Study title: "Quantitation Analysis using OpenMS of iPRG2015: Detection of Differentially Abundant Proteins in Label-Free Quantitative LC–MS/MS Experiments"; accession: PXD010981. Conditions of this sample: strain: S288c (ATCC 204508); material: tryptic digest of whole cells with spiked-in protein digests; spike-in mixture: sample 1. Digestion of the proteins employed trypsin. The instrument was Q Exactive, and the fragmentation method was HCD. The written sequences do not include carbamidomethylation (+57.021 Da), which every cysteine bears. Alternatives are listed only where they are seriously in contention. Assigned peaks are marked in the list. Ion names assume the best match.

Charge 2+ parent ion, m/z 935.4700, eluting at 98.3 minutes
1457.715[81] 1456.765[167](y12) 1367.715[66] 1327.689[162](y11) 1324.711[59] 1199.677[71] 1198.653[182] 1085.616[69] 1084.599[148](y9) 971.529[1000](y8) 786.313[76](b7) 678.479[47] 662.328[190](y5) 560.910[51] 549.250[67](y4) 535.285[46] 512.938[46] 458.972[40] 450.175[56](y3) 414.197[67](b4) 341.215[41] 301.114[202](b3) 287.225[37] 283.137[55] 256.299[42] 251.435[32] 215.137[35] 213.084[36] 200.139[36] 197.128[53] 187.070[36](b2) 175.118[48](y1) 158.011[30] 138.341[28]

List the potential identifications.
#1 DANLEDQLPLVIVCDR, probability 0.99